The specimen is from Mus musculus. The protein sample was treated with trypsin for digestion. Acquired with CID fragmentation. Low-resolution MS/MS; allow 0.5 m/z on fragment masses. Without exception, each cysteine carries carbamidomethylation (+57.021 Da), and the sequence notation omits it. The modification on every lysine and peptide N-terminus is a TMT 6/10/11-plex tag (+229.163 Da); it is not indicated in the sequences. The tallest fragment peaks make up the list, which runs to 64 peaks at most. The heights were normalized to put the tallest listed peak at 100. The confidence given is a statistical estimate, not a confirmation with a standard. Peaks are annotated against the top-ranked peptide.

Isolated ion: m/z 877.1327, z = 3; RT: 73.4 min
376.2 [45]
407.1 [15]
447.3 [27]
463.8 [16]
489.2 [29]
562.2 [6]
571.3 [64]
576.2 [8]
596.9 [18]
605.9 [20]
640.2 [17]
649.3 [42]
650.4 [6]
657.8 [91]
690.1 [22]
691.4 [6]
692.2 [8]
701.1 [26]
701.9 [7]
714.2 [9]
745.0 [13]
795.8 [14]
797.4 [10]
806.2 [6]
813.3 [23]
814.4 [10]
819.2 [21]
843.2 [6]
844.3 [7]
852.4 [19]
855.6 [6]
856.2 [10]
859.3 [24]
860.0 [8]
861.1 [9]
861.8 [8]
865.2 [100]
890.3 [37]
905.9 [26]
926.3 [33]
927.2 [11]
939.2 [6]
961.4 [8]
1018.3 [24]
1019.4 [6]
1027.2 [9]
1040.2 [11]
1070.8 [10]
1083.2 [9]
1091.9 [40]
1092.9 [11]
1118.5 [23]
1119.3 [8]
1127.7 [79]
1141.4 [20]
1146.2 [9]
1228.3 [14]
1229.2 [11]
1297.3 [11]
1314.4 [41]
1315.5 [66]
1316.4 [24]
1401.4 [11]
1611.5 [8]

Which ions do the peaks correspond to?
y1 +K (376.2); y2 +A (447.3); y3 +E (576.2); y4 +N (690.1); y5 +E (819.2); y6 +A (890.3); y7 +Q (1018.3); y8 +Q (1146.2); y10 +PA (1314.4); y10(2+) (657.8); y11 +S (1401.4); y11(2+) (701.1); y12(2+) +S (745.0); y13(2+) +T (795.8); y14(2+) +N (852.4); y18(2+) (1070.8); b3 +STA (489.2); b5 +PQ (714.2); b6 +V (813.3); b6(2+) (407.1); b7 +L (926.3); b7(2+) (463.8); b9 +NT (1141.4); b9(2+) (571.3); b10 +S (1228.3); b11 +S (1315.5); b14 +PAQ (1611.5); b14(2+) (806.2); b16(2+) +QA (905.9); b18(2+) +EN (1027.2); b19(2+) +E (1091.9); b20(2+) +A (1127.7); y11-H2O(2+) (692.2); y14-H2O(2+) (843.2); b10-H2O(2+) (605.9); b14-H2O(2+) (797.4); b17-H2O(2+) (961.4); b20-H2O(2+) (1118.5); b6 M+1 (814.4); b7 M+1 (927.2); y7 M+1 (1019.4); b10 M+1 (1229.2); b11 M+1 (1316.4)

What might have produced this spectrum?
STAPQVLNTSSPAQQAENEAK [confident]

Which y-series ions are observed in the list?
y1, y2, y3, y4, y5, y6, y7, y8, y10, y11, y12, y13, y14 and y18.

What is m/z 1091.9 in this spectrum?
m/z 1091.9 is labelled b19(2+), which refers to the first 19 residues (STAPQVLNTSSPAQQAENE), charge 2+.